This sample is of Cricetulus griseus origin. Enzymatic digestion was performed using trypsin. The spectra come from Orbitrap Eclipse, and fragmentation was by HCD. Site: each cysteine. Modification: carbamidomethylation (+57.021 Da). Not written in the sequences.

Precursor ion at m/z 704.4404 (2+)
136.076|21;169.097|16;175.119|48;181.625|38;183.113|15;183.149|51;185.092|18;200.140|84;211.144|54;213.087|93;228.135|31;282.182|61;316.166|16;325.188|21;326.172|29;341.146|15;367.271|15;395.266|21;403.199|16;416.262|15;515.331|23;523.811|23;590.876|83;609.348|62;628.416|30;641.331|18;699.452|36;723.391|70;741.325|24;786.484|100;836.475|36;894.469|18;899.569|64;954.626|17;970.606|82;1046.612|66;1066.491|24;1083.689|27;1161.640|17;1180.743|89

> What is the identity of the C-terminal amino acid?
It is arginine (R).

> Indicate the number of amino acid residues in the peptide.
Number of residues: 13.

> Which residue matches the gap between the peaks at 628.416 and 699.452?
Spacing 71.036 -> alanine (A), residue mass 71.037.

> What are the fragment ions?
175.119 y1, 416.262 y3, 515.331 y4, 628.416 y5, 699.452 y6, 786.484 y7, 899.569 y8, 970.606 y9, 1083.689 y10, 1180.743 y11, 590.876 y11++, 228.135 b2, 325.188 b3, 200.140 a2, 183.149 internal LP-CO, 211.144 internal LP, 282.182 internal PLA, 395.266 internal LPLA

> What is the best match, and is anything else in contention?
NLPLALSALVQLR
Probability correct: 99%